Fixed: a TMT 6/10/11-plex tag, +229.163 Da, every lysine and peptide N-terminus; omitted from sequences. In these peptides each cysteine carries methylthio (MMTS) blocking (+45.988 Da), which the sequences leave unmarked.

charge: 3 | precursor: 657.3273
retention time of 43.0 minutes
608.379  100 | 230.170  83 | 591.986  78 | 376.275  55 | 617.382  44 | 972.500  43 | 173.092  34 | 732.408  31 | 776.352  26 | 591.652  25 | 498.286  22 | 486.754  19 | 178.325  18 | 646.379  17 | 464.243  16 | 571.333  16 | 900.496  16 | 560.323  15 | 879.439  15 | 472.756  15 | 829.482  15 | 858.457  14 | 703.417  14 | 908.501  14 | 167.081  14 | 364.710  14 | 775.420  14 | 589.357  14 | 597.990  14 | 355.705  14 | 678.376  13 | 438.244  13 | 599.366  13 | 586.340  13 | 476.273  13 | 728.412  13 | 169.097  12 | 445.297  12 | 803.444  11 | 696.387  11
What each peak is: tag ion at 230.170, y4 at 617.382, b7-H3PO4 at 972.500, y2 at 173.092, y5 at 732.408, b4 at 646.379, y7 at 900.496, internal-DSK at 560.323, b6-H3PO4 at 858.457, b5 at 775.420, b3 at 589.357, y4-H2O at 599.366, b2 at 476.273, internal-PADSK at 728.412, y6 at 803.444
Proposed peptide: VM[+15.9949]LGET[+79.9663]NPADSKPG (firm)
Mass error: -1.7 ppm
Cleavages seen: 9 of 13
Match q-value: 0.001
Peptide ends: one end was not made by the enzyme

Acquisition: Sampled organism(s): Mus musculus. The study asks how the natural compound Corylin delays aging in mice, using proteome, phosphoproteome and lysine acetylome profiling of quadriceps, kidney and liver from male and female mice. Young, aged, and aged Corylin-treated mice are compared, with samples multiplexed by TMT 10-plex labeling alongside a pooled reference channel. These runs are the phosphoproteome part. Sample details: strain: C57BL/6J; material: quadriceps muscle; extract: TiO2 phosphopeptide enrichment (acetyl-lysine flow-through); sex: female; mixed groups: young, aged, aged + Corylin, pooled reference. Proteins were proteolysed with trypsin. Measured on Orbitrap Fusion Lumos.